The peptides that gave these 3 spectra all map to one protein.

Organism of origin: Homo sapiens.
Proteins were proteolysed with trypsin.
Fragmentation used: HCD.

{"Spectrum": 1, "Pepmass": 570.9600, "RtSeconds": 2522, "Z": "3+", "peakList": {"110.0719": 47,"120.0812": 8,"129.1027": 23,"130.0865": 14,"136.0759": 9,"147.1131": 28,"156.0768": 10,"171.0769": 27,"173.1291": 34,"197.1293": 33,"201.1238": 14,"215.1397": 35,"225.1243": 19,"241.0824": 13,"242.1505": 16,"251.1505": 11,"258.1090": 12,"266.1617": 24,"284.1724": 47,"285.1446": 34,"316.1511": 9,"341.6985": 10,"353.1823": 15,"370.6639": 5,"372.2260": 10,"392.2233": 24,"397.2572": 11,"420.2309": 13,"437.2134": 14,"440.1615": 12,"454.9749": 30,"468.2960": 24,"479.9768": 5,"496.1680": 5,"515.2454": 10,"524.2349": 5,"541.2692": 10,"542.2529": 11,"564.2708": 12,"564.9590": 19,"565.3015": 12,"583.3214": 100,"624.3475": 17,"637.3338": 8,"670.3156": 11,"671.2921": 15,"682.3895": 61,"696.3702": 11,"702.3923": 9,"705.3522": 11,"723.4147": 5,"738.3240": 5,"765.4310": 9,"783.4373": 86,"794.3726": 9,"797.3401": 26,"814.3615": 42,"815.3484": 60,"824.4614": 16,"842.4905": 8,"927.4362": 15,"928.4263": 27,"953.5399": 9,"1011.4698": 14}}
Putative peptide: (ac)-ELQEESGLTVDALHK
Reliability: near certain, 99%
Labelled peaks:
* 110.0719 = imm H
* 129.1027 = y1-H2O+
* 130.0865 = y1-NH3+
* 147.1131 = y1+
* 173.1291 = int TV-CO
* 197.1293 = int LT-H2O
* 201.1238 = int TV
* 215.1397 = int LT
* 242.1505 = int LQ
* 251.1505 = int LH
* 258.1090 = int QE
* 266.1617 = y2-H2O+
* 284.1724 = y2+
* 285.1446 = b2+
* 316.1511 = int TVD
* 341.6985 = y6++
* 392.2233 = y7++
* 397.2572 = y3+
* 437.2134 = int DALH
* 468.2960 = y4+
* 524.2349 = b4-H2O+
* 542.2529 = b4+
* 564.9590 = precursor-H2O+++
* 583.3214 = y5+
* 671.2921 = b5+
* 682.3895 = y6+
* 705.3522 = y13-NH3++
* 765.4310 = y7-H2O+
* 783.4373 = y7+
* 797.3401 = b7-H2O+
* 815.3484 = b7+
* 928.4263 = b8+
* 953.5399 = y9+
* 1011.4698 = b9-H2O+

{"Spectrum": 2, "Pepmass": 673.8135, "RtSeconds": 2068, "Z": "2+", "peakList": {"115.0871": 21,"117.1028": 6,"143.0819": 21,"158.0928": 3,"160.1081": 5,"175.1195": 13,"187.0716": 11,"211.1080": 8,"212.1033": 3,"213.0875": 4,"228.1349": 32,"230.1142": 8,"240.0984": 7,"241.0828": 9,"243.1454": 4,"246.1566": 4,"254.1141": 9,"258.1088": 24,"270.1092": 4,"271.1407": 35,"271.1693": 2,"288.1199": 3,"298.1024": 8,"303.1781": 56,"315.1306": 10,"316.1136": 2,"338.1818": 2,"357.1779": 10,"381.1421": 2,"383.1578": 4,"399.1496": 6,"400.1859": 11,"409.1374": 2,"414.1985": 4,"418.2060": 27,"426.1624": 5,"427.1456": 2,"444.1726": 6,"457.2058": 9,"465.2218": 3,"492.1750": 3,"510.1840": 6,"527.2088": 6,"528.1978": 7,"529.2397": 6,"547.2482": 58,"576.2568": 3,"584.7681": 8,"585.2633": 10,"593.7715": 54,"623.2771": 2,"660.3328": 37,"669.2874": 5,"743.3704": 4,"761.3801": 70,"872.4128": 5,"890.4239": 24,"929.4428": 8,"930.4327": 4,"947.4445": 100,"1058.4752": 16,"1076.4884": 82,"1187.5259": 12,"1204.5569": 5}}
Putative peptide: (carb)-VQEGETIEDGAR
Reliability: near certain, 99%
Labelled peaks:
* 115.0871 = a1+
* 143.0819 = b1+
* 158.0928 = y1-NH3+
* 175.1195 = y1+
* 187.0716 = int EG
* 230.1142 = int QE-CO
* 240.0984 = int QE-H2O
* 243.1454 = a2+
* 246.1566 = y2+
* 254.1141 = b2-NH3+
* 258.1088 = int QE
* 270.1092 = int GET-H2O
* 271.1407 = b2+
* 288.1199 = int GET
* 298.1024 = int EGE-H2O
* 303.1781 = y3+
* 315.1306 = int QEG
* 316.1136 = int EGE
* 383.1578 = b3-NH3+
* 400.1859 = b3+
* 418.2060 = y4+
* 444.1726 = int QEGE
* 457.2058 = b4+
* 465.2218 = y9-H2O++
* 529.2397 = y5-H2O+
* 547.2482 = y5+
* 593.7715 = y11-H2O++
* 660.3328 = y6+
* 669.2874 = b6-H2O+
* 743.3704 = y7-H2O+
* 761.3801 = y7+
* 872.4128 = y8-H2O+
* 890.4239 = y8+
* 929.4428 = y9-H2O+
* 947.4445 = y9+
* 1058.4752 = y10-H2O+
* 1076.4884 = y10+
* 1187.5259 = y11-NH3+
* 1204.5569 = y11+

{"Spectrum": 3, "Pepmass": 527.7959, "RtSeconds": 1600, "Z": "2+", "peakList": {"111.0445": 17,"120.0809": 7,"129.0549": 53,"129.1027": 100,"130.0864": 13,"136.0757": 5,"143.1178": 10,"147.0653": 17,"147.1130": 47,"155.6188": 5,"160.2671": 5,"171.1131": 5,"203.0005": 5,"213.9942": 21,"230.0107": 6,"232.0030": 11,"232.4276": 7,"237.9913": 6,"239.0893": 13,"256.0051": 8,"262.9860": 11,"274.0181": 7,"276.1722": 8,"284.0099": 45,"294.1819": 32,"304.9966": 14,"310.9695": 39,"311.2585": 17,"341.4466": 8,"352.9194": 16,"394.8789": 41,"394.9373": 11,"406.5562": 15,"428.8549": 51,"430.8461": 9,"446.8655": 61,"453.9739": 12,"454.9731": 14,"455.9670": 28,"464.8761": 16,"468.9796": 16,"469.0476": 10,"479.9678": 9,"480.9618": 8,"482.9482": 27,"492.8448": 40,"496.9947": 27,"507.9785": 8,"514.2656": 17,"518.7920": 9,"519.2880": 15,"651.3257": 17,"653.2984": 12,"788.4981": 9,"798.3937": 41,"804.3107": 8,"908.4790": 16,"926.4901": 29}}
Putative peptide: KKFHGYFK
Reliability: near certain, 99%
Labelled peaks:
* 120.0809 = imm F
* 129.1027 = y1-H2O+
* 130.0864 = y1-NH3+
* 136.0757 = imm Y
* 147.1130 = y1+
* 276.1722 = y2-H2O+
* 294.1819 = y2+
* 514.2656 = y4+
* 518.7920 = precursor-H2O++
* 519.2880 = precursor-NH3++
* 651.3257 = y5+
* 798.3937 = y6+
* 908.4790 = b7+
* 926.4901 = y7+

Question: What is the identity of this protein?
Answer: Oxidized purine nucleoside triphosphate hydrolase (NUDT1, P36639).

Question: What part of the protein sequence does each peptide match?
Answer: VQEGETIEDGAR (39-50), ELQEESGLTVDALHK (52-66), KKFHGYFK (131-138).

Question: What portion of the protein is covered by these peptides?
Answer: Of the 156 residues in the protein, the peptides cover 35, or 22%.